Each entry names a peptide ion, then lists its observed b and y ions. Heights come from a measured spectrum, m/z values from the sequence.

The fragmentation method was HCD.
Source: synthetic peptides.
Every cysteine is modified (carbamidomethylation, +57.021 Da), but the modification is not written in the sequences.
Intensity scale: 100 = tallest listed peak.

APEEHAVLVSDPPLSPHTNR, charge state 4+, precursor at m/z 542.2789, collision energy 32
```
169.097 | 7 <b2>
175.119 | 5 <y1>
264.138 | 2 <y4 2+>
282.624 | 2 <b5 2+>
298.140 | 2 <b3>
312.664 | 3 <y5 2+>
340.186 | 12 <y9 3+>
356.180 | 2 <y6 2+>
367.677 | 6 <b7 2+>
424.219 | 5 <b8 2+>
461.249 | 13 <y8 2+>
509.775 | 100 <y9 2+>
511.279 | 3 <y14 3+>
527.268 | 2 <y4>
564.241 | 6 <b5>
567.289 | 2 <y10 2+>
610.805 | 3 <y11 2+>
624.321 | 16 <y5>
635.278 | 7 <b6>
660.339 | 3 <y12 2+>
711.353 | 10 <y6>
734.347 | 12 <b7>
824.437 | 6 <y7>
847.431 | 13 <b8>
921.490 | 13 <y8>
946.499 | 2 <b9>
1018.543 | 2 <y9>
```

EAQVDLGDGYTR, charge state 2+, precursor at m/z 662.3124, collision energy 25
```
175.119 | 3 <y1>
201.087 | 4 <b2>
276.167 | 7 <y2>
329.146 | 37 <b3>
391.196 | 1 <y7 2+>
428.214 | 10 <b4>
439.230 | 4 <y3>
448.709 | 1 <y8 2+>
496.251 | 20 <y4>
498.243 | 2 <y9 2+>
543.241 | 7 <b5>
562.273 | 17 <y10 2+>
597.791 | 3 <y11 2+>
611.278 | 14 <y5>
656.325 | 7 <b6>
668.300 | 91 <y6>
713.346 | 1 <b7>
781.384 | 39 <y7>
828.373 | 1 <b8>
896.411 | 100 <y8>
995.479 | 50 <y9>
1048.458 | 1 <b10>
1123.538 | 6 <y10>
1149.506 | 1 <b11>
1194.575 | 1 <y11>
```

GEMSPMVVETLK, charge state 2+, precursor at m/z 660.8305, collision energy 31
```
147.113 | 9 <y1>
187.071 | 38 <b2>
260.197 | 4 <y2>
318.112 | 13 <b3>
361.245 | 4 <y3>
405.144 | 10 <b4>
458.762 | 50 <y8 2+>
490.287 | 12 <y4>
502.278 | 4 <y9 2+>
589.356 | 15 <y5>
688.424 | 22 <y6>
819.464 | 15 <y7>
916.517 | 100 <y8>
1003.549 | 38 <y9>
1134.590 | 18 <y10>
```

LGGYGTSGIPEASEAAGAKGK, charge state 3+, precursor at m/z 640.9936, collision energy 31
```
147.113 | 11 <y1>
171.113 | 21 <b2>
204.134 | 8 <y2>
228.134 | 24 <b3>
301.685 | 2 <y7 2+>
332.229 | 6 <y3>
391.198 | 4 <b4>
403.266 | 2 <y4>
409.722 | 5 <y9 2+>
445.241 | 6 <y10 2+>
448.219 | 2 <b5>
460.288 | 17 <y5>
509.762 | 2 <y11 2+>
531.325 | 18 <y6>
558.288 | 100 <y12 2+>
602.362 | 21 <y7>
614.830 | 3 <y13 2+>
636.299 | 3 <b7>
643.341 | 6 <y14 2+>
686.857 | 12 <y15 2+>
693.320 | 8 <b8>
731.405 | 8 <y8>
737.381 | 8 <y16 2+>
765.892 | 18 <y17 2+>
806.404 | 11 <b9>
818.437 | 20 <y9>
847.423 | 5 <y18 2+>
875.934 | 9 <y19 2+>
889.474 | 17 <y10>
904.445 | 16 <y20 2+>
1018.516 | 6 <y11>
1032.500 | 2 <b11>
1115.569 | 73 <y12>
```

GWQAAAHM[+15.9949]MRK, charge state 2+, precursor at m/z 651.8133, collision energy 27
```
147.113 | 30 <y1>
244.108 | 34 <b2>
372.167 | 43 <b3>
443.204 | 24 <b4>
530.263 | 80 <y9 2+>
718.349 | 81 <y5>
789.386 | 67 <y6>
860.423 | 97 <y7>
931.460 | 100 <y8>
1059.519 | 70 <y9>
```

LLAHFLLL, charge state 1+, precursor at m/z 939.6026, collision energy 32
```
227.175 | 9 <b2>
245.186 | 4 <y2>
298.213 | 4 <b3>
435.271 | 52 <b4>
582.340 | 100 <b5>
642.397 | 10 <y5>
695.424 | 63 <b6>
808.508 | 17 <b7>
```

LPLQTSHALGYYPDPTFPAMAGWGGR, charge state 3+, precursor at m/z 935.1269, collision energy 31
```
175.119 | 13 <y1>
211.144 | 11 <b2>
289.162 | 4 <y3>
424.735 | 7 <b8 2+>
451.719 | 11 <y9 2+>
509.788 | 29 <b10 2+>
525.253 | 9 <y10 2+>
532.263 | 6 <y5>
591.319 | 11 <b11 2+>
603.300 | 14 <y6>
624.303 | 25 <y12 2+>
672.851 | 5 <b12 2+>
730.343 | 8 <y14 2+>
734.340 | 8 <y7>
777.425 | 4 <b7>
778.891 | 6 <b14 2+>
805.377 | 11 <y8>
848.462 | 17 <b8>
902.430 | 100 <y9>
961.547 | 8 <b9>
1049.499 | 18 <y10>
1181.631 | 28 <b11>
1247.599 | 41 <y12>
1344.695 | 29 <b12>
1362.626 | 5 <y13>
1459.679 | 22 <y14>
1556.774 | 5 <b14>
```

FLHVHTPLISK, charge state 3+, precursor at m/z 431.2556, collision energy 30
```
147.113 | 36 <y1>
234.145 | 70 <y2>
261.160 | 16 <b2>
279.186 | 62 <y5 2+>
317.677 | 40 <b5 2+>
329.710 | 7 <y6 2+>
347.229 | 47 <y3>
368.200 | 24 <b6 2+>
398.219 | 39 <b3>
416.727 | 5 <b7 2+>
447.774 | 9 <y8 2+>
460.313 | 21 <y4>
473.269 | 11 <b8 2+>
497.287 | 20 <b4>
516.303 | 51 <y9 2+>
557.366 | 100 <y5>
572.846 | 20 <y10 2+>
634.346 | 23 <b5>
658.413 | 18 <y6>
735.394 | 11 <b6>
795.472 | 27 <y7>
894.541 | 10 <y8>
945.531 | 6 <b8>
```

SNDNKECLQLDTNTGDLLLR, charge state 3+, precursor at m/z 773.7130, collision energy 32
```
175.119 | 75 <y1>
202.082 | 34 <b2>
288.203 | 24 <y2>
317.109 | 11 <b3>
401.287 | 21 <y3>
514.371 | 55 <y4>
559.247 | 15 <b5>
629.398 | 19 <y5>
686.420 | 100 <y6>
688.290 | 12 <b6>
787.467 | 66 <y7>
848.320 | 41 <b7>
901.510 | 67 <y8>
961.404 | 33 <b8>
1002.558 | 51 <y9>
1089.463 | 15 <b9>
1117.585 | 86 <y10>
1230.669 | 34 <y11>
```

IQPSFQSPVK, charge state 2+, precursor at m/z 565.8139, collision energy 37
```
147.113 | 10 <y1>
242.150 | 31 <b2>
246.181 | 3 <y2>
343.234 | 32 <y3>
353.200 | 1 <y6 2+>
430.266 | 29 <y4>
445.243 | 14 <y8 2+>
558.325 | 8 <y5>
705.393 | 15 <y6>
792.425 | 27 <y7>
889.478 | 100 <y8>
```

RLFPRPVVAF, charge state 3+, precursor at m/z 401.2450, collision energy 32
```
166.086 | 100 <y1>
237.123 | 14 <y2>
270.192 | 5 <b2>
335.711 | 12 <b5 2+>
344.711 | 11 <y6 2+>
384.237 | 9 <b6 2+>
417.261 | 9 <b3>
433.772 | 53 <b7 2+>
483.306 | 63 <b8 2+>
518.824 | 33 <b9 2+>
670.415 | 2 <b5>
688.414 | 5 <y6>
767.468 | 2 <b6>
866.536 | 4 <b7>
965.604 | 2 <b8>
```